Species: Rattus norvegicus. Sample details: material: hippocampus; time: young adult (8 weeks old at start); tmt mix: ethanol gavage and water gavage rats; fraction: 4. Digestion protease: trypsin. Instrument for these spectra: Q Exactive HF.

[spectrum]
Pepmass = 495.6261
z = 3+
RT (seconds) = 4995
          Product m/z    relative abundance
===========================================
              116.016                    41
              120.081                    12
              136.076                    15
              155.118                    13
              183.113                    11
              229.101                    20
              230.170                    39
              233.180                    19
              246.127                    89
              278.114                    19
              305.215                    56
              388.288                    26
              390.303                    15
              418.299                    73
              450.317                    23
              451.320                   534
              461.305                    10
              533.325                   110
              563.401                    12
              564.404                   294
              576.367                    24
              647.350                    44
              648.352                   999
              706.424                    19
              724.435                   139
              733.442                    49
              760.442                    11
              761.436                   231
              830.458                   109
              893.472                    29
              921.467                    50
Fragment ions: whole tag at 305.215, a1 at 390.303, b1 at 418.299, y1 at 451.320, b2 at 533.325, y2 at 564.404, b3 at 648.352, y3-H2O at 706.424, y3 at 724.435, a4 at 733.442, b4 at 761.436, a5 at 893.472, b5 at 921.467
Plausible peptides:
#1 [TMTpro]-LDDIC[Carbamidomethyl]LK[TMTpro] | 99%
Error: -0.1 ppm | Share of listed intensity explained: 83% | Species: Rattus norvegicus | Measured neutral mass: 1483.856 Da | Order not fixed by the main ion series: none